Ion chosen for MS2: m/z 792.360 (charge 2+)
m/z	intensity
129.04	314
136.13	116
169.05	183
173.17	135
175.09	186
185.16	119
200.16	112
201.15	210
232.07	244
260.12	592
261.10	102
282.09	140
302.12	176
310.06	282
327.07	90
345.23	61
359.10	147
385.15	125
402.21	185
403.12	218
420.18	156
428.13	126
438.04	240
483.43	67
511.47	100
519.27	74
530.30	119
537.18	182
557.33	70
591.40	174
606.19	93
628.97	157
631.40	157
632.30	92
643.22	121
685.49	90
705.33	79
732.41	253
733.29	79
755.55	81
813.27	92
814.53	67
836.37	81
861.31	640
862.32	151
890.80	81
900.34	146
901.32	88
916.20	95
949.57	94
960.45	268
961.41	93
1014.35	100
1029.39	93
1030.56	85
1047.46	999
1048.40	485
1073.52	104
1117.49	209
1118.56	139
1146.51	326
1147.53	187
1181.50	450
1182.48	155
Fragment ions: y4 537.18; y6 +EM[Oxidation] 813.27; y7 +S 900.34; y10 +PAL 1181.50; y10(2+) 591.40; b3 +SDV 302.12; b4 +T 403.12; b10 1047.46; y1-18 129.04; y2-18 260.12; y4-18 519.27; b4-18 385.15; b10-18 1029.39; a2 175.09; y7 iso1 901.32; b10 iso1 1048.40; y10 iso1 1182.48
Likeliest peptide: SDVTPALSEM[Oxidation]MQMK [fairly high]
Molecular formula: C64H110N16O24S3
Theoretical neutral mass: 1582.7041 Da
Matched intensity: 40%
Bond coverage: 5 of 13
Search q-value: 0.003
Measured neutral mass: 1582.705 Da

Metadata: Cleavage enzyme: trypsin. MS2 spectra: HCD, acquired on Orbitrap Fusion. The fragment scans are low resolution (about ±0.5 m/z).